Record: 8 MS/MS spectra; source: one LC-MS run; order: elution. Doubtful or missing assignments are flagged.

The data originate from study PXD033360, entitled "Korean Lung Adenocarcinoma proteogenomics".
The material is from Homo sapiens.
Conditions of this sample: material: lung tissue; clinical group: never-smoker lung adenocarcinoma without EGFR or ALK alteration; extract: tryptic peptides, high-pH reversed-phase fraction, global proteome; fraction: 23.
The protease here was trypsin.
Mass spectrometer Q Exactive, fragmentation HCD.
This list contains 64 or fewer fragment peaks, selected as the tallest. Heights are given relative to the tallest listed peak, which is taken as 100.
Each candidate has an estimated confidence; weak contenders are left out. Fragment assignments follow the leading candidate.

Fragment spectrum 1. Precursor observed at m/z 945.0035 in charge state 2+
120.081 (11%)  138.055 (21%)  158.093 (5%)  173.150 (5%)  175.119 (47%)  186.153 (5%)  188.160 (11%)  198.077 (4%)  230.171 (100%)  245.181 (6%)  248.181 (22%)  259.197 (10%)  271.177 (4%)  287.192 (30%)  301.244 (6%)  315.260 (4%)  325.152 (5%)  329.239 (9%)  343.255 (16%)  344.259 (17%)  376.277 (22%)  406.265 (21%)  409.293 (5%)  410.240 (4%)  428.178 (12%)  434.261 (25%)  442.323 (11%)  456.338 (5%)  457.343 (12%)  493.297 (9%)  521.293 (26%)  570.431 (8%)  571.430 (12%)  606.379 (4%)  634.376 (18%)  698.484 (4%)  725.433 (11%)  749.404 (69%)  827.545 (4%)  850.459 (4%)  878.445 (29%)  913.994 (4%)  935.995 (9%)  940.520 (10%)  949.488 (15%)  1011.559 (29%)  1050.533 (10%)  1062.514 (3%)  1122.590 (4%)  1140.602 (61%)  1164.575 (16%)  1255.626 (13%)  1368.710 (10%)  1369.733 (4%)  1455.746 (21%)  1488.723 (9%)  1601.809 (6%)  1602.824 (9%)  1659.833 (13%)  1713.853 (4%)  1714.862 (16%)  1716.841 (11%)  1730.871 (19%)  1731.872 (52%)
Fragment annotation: 175.119 y1 | 725.433 y7 | 940.520 y9 | 1011.559 y10 | 1140.602 y11 | 1255.626 y12 | 1368.710 y13 | 1455.746 y14 | 1602.824 y15 | 287.192 b1 | 434.261 b2 | 521.293 b3 | 634.376 b4 | 749.404 b5 | 878.445 b6 | 949.488 b7 | 1050.533 b8 | 1164.575 b9 | 1488.723 b13 | 1601.809 b14 | 158.093 y1-NH3 | 271.177 y2-NH3 | 1122.590 y11-H2O | 259.197 a1 | 406.265 a2 | 493.297 a3 | 606.379 a4 | 935.995 precursor-H2O²⁺ | 325.152 int. NLN[Ammonia-loss] | 120.081 imm(F) | 230.171 intact tag
Possible identities:
1) [TMT6plex]-GFSLDEATNLN[Ammonia-loss]GGLLR [0.70]
2) something else [0.30]

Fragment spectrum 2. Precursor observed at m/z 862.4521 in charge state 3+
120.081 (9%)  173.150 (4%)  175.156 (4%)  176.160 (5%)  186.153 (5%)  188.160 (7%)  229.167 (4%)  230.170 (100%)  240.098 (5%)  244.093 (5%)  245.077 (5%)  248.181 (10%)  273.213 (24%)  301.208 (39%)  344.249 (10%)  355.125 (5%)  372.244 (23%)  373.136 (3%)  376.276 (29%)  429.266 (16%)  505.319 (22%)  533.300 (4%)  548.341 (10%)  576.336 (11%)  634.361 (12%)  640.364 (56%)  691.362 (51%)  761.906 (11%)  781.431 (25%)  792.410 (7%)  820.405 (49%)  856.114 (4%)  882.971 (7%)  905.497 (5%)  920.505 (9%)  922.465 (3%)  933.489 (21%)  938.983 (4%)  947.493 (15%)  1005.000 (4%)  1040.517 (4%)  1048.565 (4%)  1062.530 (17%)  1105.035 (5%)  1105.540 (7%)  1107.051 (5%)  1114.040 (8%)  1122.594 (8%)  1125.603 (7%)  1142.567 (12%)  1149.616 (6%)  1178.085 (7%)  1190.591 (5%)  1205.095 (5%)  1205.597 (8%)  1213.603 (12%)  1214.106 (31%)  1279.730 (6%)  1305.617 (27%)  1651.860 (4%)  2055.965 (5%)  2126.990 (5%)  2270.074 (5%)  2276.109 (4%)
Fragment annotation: 376.276 y1 | 505.319 y2 | 634.361 y3 | 781.431 y4 | 533.300 y6²⁺ | 1279.730 y8 | 640.364 y8²⁺ | 761.906 y10²⁺ | 1651.860 y11 | 882.971 y12²⁺ | 947.493 y13²⁺ | 1005.000 y14²⁺ | 1107.051 y16²⁺ | 1142.567 y17²⁺ | 301.208 b1 | 372.244 b2 | 429.266 b3 | 576.336 b4 | 691.362 b5 | 820.405 b6 | 933.489 b7 | 1062.530 b8 | 1190.591 b9 | 1305.617 b10 | 1040.517 b16²⁺ | 1105.035 b17²⁺ | 920.505 y5-NH3 | 1048.565 y6-NH3 | 1149.616 y7-NH3 | 938.983 y13-NH3²⁺ | 273.213 a1 | 344.249 a2 | 548.341 a4 | 792.410 a6 | 905.497 a7 | 856.114 precursor-H2O³⁺ | 244.093 int. QD | 245.077 int. DE | 355.125 int. EQD-H2O | 373.136 int. EQD | 120.081 imm(F) | 230.170 intact tag | 1105.540 b17²⁺ iso1
Possible identities:
1) [TMT6plex]-AAGFDEIEQDLTQRFEEK[TMT6plex] isolated at M+1 [0.99]
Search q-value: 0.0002
Protein match: Antiviral innate immune response receptor RIG-I (RIGI, O95786)
Protein positions: 576-593
Species: Homo sapiens
Residues whose order the peaks leave open: L11-T12, Q13-R14

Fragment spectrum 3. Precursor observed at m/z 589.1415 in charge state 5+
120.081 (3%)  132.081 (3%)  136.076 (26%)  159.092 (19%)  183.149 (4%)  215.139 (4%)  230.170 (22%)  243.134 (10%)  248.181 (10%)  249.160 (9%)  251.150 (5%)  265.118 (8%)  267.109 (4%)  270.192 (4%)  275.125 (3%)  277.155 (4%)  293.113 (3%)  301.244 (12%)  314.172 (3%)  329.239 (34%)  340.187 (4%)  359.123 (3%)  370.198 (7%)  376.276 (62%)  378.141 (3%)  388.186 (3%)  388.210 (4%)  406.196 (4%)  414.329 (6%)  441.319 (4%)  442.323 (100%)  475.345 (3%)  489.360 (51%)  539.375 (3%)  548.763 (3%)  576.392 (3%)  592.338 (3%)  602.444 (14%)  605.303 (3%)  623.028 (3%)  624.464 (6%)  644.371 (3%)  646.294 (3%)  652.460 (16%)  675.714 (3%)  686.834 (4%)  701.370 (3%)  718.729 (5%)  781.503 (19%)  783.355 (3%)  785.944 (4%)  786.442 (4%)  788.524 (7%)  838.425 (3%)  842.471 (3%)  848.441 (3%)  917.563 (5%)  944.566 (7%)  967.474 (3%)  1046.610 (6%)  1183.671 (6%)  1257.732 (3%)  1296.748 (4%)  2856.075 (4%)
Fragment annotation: 376.276 y1 | 489.360 y2 | 602.444 y3 | 788.524 y4 | 917.563 y5 | 1046.610 y6 | 1183.671 y7 | 592.338 y7²⁺ | 1296.748 y8 | 785.944 y10²⁺ | 329.239 b1 | 442.323 b2 | 539.375 b3 | 652.460 b4 | 781.503 b5 | 944.566 b6 | 1257.732 b9 | 301.244 a1 | 414.329 a2 | 624.464 a4 | 215.139 int. LE-CO | 243.134 int. LE | 249.160 int. YL-CO | 251.150 int. IH | 265.118 int. EY-CO | 267.109 int. HE | 275.125 int. HH | 277.155 int. YL | 293.113 int. EY | 314.172 int. LEA | 340.187 int. PLE | 388.186 int. LEY-H2O | 388.210 int. IHH | 406.196 int. LEY | 136.076 imm(Y) | 159.092 imm(W) | 230.170 intact tag | 786.442 y10²⁺ iso1
Possible identities:
1) [TMT6plex]-VIPLEYLEAIHHLHEEWLIK[TMT6plex] isolated at M+1 [0.99]
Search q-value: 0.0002
Protein match: Thymidine kinase 2, mitochondrial (TK2, O00142)
Protein positions: 203-222
Species: Homo sapiens
Residues whose order the peaks leave open: L7-A9

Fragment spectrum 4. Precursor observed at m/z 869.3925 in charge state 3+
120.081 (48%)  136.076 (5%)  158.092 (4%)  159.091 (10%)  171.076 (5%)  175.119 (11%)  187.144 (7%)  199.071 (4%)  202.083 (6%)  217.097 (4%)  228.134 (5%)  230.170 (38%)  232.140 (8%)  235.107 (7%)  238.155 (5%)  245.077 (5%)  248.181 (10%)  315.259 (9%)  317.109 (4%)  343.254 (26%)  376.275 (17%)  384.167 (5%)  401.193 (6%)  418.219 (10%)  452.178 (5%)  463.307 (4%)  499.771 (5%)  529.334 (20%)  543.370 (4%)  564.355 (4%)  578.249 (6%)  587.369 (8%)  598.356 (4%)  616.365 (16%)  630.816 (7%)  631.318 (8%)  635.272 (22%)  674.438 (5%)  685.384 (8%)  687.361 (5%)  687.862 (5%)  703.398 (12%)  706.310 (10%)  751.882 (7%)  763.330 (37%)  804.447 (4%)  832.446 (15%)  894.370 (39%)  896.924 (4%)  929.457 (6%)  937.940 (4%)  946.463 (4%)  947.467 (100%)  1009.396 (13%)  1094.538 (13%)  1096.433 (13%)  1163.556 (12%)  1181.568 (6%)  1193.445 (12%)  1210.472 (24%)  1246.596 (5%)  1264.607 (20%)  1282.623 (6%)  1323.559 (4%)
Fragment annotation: 175.119 y1 | 232.140 y2 | 418.219 y3 | 578.249 y4 | 635.272 y5 | 706.310 y6 | 763.330 y7 | 894.370 y8 | 1009.396 y9 | 1096.433 y10 | 1210.472 y11 | 1323.559 y12 | 343.254 b1 | 529.334 b2 | 616.365 b3 | 703.398 b4 | 832.446 b5 | 947.467 b6 | 1094.538 b7 | 1181.568 b8 | 1282.623 b9 | 158.092 y1-NH3 | 401.193 y3-NH3 | 1193.445 y11-NH3 | 598.356 b3-H2O | 685.384 b4-H2O | 929.457 b6-H2O | 1163.556 b8-H2O | 1264.607 b9-H2O | 315.259 a1 | 804.447 a5 | 202.083 int. NS | 217.097 int. FS-H2O | 228.134 int. LN | 235.107 int. FS | 245.077 int. ED | 317.109 int. NSD | 120.081 imm(F) | 159.091 imm(W) | 230.170 intact tag
Possible identities:
1) [TMT6plex]-LWSSEDFSTLNSDMGAGC[Carbamidomethyl]WGR isolated at M+1 [0.99]
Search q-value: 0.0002
Protein match: Galactocerebrosidase (GALC, P54803)
Protein positions: 270-290
Species: Homo sapiens
Residues whose order the peaks leave open: none

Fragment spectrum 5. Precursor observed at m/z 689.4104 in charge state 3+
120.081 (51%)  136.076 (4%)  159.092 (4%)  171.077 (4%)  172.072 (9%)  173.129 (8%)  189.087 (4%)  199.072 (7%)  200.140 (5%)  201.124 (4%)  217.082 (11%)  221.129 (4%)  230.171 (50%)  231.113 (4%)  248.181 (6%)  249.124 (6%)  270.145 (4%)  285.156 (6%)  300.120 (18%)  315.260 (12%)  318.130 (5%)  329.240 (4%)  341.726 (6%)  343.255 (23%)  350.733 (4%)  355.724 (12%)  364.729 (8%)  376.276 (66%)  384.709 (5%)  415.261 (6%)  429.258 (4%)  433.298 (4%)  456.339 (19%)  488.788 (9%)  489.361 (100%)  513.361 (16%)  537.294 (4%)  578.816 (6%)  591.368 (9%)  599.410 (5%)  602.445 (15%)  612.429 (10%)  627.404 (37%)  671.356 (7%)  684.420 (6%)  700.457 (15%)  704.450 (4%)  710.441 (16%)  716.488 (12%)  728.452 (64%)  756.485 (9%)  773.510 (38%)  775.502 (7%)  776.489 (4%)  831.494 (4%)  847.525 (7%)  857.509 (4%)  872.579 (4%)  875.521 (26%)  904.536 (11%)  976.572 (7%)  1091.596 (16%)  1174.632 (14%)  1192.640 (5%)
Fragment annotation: 376.276 y1 | 489.361 y2 | 602.445 y3 | 716.488 y4 | 773.510 y5 | 872.579 y6 | 343.255 b1 | 456.339 b2 | 513.361 b3 | 627.404 b4 | 728.452 b5 | 875.521 b6 | 976.572 b7 | 1091.596 b8 | 1192.640 b9 | 756.485 y5-NH3 | 710.441 b5-H2O | 857.509 b6-H2O | 1174.632 b9-H2O | 315.260 a1 | 599.410 a4 | 700.457 a5 | 847.525 a6 | 172.072 int. GN | 173.129 int. TV-CO | 189.087 int. TD-CO | 199.072 int. TD-H2O | 201.124 int. TV | 217.082 int. TD | 221.129 int. TF-CO | 231.113 int. TF-H2O | 249.124 int. TF | 285.156 int. LGN | 300.120 int. TDT-H2O | 318.130 int. TDT | 120.081 imm(F) | 230.171 intact tag
Possible identities:
1) [TMT6plex]-ILGNTFTDTVGNILK[TMT6plex] isolated at M+2 [0.99]
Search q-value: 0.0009
Protein match: HEAT repeat-containing protein 5A (HEATR5A, Q86XA9)
Protein positions: 129-143
Species: Homo sapiens
Residues whose order the peaks leave open: none

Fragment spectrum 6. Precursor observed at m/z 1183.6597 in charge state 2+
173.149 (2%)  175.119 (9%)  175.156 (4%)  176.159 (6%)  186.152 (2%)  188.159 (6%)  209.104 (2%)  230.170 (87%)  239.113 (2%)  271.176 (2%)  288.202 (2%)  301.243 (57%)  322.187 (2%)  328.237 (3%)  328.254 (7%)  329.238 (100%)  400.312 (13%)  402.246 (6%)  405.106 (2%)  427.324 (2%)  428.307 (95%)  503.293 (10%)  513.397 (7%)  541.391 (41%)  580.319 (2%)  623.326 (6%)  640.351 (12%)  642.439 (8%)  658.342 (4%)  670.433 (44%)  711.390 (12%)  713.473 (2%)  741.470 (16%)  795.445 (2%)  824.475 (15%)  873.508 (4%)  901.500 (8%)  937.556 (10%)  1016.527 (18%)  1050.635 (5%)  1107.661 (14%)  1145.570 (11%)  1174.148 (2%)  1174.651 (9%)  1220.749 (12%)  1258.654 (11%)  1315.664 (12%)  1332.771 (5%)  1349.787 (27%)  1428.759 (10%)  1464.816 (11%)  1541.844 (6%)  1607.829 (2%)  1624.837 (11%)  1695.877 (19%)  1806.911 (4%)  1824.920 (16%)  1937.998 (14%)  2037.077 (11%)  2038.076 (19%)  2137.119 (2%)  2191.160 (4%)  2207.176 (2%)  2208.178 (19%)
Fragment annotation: 175.119 y1 | 288.202 y2 | 402.246 y3 | 503.293 y4 | 640.351 y5 | 711.390 y6 | 824.475 y7 | 937.556 y8 | 1050.635 y9 | 1107.661 y10 | 1220.749 y11 | 1349.787 y12 | 1464.816 y13 | 1624.837 y14 | 1695.877 y15 | 1824.920 y16 | 1937.998 y17 | 2037.077 y18 | 329.238 b1 | 428.307 b2 | 541.391 b3 | 670.433 b4 | 741.470 b5 | 901.500 b6 | 1016.527 b7 | 1145.570 b8 | 1258.654 b9 | 1315.664 b10 | 1428.759 b11 | 1541.844 b12 | 271.176 y2-NH3 | 623.326 y5-NH3 | 1332.771 y12-NH3 | 1607.829 y14-NH3 | 1806.911 y16-H2O | 301.243 a1 | 400.312 a2 | 513.397 a3 | 642.439 a4 | 713.473 a5 | 873.508 a6 | 1174.148 precursor-H2O²⁺ | 1174.651 precursor-NH3²⁺ | 209.104 int. AH | 239.113 int. HT | 322.187 int. LAH | 405.106 int. C[Carbamidomethyl]DE | 230.170 intact tag | 2038.076 y18 iso1
Possible identities:
1) [TMT6plex]-VVIEAC[Carbamidomethyl]DELGIILAHTNLR isolated at M+1 [0.99]
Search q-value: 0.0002
Protein match: Bifunctional purine biosynthesis protein ATIC (ATIC, P31939)
Protein positions: 570-588
Species: Homo sapiens
Residues whose order the peaks leave open: none

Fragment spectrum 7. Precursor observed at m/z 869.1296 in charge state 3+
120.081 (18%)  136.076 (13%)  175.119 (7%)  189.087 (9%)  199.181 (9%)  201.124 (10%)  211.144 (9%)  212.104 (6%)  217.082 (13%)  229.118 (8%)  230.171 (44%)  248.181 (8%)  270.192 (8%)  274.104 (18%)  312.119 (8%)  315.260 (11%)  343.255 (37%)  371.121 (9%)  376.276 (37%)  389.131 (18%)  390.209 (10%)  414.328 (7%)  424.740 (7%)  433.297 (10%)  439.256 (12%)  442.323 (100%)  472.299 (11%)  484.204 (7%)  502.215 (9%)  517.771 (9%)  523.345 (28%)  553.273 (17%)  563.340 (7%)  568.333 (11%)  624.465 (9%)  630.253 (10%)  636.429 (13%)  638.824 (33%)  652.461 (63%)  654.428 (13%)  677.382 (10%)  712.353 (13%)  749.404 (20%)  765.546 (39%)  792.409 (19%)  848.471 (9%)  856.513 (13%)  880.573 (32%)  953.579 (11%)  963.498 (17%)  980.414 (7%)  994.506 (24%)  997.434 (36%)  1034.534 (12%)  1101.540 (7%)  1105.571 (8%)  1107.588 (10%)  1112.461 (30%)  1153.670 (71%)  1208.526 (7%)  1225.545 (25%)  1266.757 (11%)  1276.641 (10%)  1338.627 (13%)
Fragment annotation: 376.276 y1 | 523.345 y2 | 636.429 y3 | 856.513 y5 | 343.255 b1 | 472.299 b2 | 749.404 b4 | 848.471 b5 | 963.498 b6 | 1034.534 b7 | 1105.571 b8 | 1276.641 b10 | 315.260 a1 | 120.081 imm(F) | 136.076 imm(Y) | 230.171 intact tag
Possible identities:
1) [TMT6plex]-LEYNVDAANGIVMEGYLFK[TMT6plex] isolated at M+1 [0.99]
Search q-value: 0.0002
Protein match: Arf-GAP with coiled-coil, ANK repeat and PH domain-containing protein 2 (ACAP2, Q15057)
Protein positions: 257-275
Species: Homo sapiens
Residues whose order the peaks leave open: Y3-N4, N9-G10, I11-E14, G15-Y16

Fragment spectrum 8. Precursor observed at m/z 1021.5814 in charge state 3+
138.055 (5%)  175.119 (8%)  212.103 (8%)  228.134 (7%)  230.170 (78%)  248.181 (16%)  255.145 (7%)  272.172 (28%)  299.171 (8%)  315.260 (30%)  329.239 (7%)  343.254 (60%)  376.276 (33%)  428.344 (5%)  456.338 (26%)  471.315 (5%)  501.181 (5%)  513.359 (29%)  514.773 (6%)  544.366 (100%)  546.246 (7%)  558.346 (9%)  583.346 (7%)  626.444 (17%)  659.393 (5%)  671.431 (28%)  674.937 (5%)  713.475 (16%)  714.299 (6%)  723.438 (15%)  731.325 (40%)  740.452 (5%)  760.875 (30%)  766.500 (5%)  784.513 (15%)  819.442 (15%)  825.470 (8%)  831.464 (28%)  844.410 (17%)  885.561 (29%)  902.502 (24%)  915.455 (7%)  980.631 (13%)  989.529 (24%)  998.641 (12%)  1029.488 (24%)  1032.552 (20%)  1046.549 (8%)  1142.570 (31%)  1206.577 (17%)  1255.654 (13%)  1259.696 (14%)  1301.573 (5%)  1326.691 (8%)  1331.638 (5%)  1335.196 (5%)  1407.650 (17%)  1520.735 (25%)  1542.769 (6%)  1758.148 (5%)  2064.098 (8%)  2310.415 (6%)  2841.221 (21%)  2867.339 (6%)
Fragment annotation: 376.276 y1 | 544.366 y3 | 659.393 y4 | 723.438 y11²⁺ | 2064.098 y16 | 1032.552 y16²⁺ | 343.254 b1 | 456.338 b2 | 513.359 b3 | 626.444 b4 | 713.475 b5 | 784.513 b6 | 885.561 b7 | 998.641 b8 | 1259.696 b21²⁺ | 740.452 y5-H2O | 766.500 b6-H2O | 980.631 b8-H2O | 315.260 a1 | 428.344 a2 | 212.103 int. PN | 230.170 intact tag
Possible identities:
1) [TMT6plex]-LIGLSATLPNYEDVATFLRVDPAK[TMT6plex] isolated at M+1 [0.99]
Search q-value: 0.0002
Protein match: U5 small nuclear ribonucleoprotein 200 kDa helicase (SNRNP200, O75643)
Protein positions: 648-671
Species: Homo sapiens
Residues whose order the peaks leave open: P9-D13, V14-V20, P22-A23